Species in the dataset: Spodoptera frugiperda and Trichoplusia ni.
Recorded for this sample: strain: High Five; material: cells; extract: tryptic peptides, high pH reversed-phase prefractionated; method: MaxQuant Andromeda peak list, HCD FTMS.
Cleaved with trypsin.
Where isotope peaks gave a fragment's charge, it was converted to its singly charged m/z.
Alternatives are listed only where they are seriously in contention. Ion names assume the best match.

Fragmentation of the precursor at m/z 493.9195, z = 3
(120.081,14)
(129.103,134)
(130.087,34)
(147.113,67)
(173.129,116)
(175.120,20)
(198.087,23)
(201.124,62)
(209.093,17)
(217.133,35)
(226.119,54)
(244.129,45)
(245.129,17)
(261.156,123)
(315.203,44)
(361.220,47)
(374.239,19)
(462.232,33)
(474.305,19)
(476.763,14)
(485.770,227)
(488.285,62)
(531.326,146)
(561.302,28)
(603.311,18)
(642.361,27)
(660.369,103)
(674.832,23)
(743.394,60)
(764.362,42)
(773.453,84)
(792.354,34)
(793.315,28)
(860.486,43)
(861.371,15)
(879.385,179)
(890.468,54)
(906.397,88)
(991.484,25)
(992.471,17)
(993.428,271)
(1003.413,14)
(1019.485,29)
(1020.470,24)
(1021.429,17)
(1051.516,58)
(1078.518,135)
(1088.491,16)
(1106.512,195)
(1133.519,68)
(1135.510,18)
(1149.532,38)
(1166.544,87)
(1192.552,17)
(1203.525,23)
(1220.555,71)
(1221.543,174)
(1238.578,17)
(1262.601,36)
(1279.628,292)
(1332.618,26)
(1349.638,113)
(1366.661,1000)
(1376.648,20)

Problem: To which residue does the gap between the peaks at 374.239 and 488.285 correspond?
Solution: That is a gap of 114.046, so it matches asparagine (N) (residue mass 114.043).

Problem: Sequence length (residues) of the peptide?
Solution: It has 12 residues.

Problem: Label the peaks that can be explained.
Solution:
  147.11 y1 +K
  261.16 y2 +N
  374.24 y3 +L
  488.29 y4 +N
  603.31 y5 +D
  1051.52 y8 +RYE
  1166.54 y9 +D
  1279.63 y10 +I
  1366.66 y11 +S
  201.12 b2 +IS
  992.47 b8
  1106.51 b9 +N
  129.10 y1-H2O
  130.09 y1-NH3
  244.13 y2-NH3
  1262.60 y10-NH3
  1349.64 y11-NH3
  674.83 y11-H2O 2+
  173.13 a2
  1078.52 a9

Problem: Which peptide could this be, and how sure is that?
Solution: ISIDRYEDNLNK
Certainty: 99%

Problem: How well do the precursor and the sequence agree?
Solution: Since the calculated m/z is 493.9195, the error works out to +0.1 ppm.

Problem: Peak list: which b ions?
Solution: b2, b8 and b9.

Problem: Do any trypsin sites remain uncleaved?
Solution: The number of missed sites is 1: after R5.